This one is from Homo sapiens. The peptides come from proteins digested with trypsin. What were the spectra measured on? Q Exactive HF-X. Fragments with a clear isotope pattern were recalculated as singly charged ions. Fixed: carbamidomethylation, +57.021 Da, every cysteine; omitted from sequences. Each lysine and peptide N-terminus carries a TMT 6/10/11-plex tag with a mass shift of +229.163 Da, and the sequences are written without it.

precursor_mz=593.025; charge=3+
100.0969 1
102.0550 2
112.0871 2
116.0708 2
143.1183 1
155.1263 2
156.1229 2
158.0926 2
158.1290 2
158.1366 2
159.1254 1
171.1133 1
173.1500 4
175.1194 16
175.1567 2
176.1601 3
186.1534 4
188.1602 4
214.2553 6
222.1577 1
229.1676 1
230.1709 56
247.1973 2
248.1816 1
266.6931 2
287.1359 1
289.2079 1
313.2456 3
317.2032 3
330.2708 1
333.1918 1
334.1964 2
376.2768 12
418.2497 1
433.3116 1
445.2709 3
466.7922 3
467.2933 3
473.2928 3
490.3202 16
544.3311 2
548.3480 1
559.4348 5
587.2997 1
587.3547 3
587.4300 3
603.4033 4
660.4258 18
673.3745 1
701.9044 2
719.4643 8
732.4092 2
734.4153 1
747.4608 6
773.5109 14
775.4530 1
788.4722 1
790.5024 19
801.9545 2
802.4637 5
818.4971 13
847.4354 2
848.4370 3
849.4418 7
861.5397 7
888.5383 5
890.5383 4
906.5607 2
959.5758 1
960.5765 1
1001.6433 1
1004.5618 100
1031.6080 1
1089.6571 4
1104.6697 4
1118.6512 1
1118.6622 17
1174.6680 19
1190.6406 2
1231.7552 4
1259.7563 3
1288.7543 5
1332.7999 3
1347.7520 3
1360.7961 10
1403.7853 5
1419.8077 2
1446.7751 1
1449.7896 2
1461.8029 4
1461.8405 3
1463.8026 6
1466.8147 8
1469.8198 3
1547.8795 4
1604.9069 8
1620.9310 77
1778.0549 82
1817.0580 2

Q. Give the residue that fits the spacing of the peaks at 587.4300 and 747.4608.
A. The residue matching the gap of 160.0308 is cysteine (C) with carbamidomethylation, residue mass 160.0306.

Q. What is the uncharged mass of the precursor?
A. 1776.053 Da, where the mass equals 3 times (m/z − 1.00728).

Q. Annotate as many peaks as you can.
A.
mz,ion
376.28,y1+ +K
490.32,y2+ +N
603.40,y3+ +L
660.43,y4+ +G
773.51,y5+ +L
888.54,y6+ +D
959.58,y7+ +A
1190.64,y9+ +CA
587.43,b1+ +K
747.46,b2+ +C
818.50,b3+ +A
445.27,b4++ +A
1004.56,b5+ +D
1174.67,b7+ +LG
473.29,y2-NH3+
559.43,a1+
719.46,a2+
790.50,a3+
587.35,precursor-NH3+++
230.17,whole tag
960.58,y7+ isotope

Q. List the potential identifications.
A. KCAADLGLNK
Chance of being right: 99%
Alternative assignments: none

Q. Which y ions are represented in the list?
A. y1, y2, y3, y4, y5, y6, y7 and y9.